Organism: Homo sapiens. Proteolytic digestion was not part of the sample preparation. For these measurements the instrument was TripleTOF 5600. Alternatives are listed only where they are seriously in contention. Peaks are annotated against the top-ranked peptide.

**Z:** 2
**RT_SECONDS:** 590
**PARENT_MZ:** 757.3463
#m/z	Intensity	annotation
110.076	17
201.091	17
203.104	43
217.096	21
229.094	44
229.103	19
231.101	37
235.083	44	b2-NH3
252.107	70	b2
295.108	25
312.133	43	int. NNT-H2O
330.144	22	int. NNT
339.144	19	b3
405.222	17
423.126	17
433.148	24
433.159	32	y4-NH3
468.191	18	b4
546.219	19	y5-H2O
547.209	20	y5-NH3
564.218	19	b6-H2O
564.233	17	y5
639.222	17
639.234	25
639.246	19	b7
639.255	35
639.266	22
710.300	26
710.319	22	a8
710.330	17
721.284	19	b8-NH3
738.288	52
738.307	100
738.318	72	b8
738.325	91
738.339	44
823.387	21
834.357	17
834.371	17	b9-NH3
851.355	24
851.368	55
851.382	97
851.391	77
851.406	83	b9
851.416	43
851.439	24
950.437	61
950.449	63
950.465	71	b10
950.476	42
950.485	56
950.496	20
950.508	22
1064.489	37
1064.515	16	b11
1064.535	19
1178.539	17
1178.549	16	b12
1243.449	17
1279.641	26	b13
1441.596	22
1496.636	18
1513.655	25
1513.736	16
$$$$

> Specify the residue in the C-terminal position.
That is serine (S).

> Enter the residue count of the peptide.
15 residues in total.

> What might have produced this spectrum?
NHSEGGGVIVNNTES
P(correct): 0.99
Alternatives: -

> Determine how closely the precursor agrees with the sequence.
The error is -1.6 ppm, given a calculated m/z of 757.3475.

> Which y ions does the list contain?
y5.

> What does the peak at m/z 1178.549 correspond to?
You are looking at b12 at m/z 1178.549, which corresponds to the first 12 residues (NHSEGGGVIVNN), charge 1+.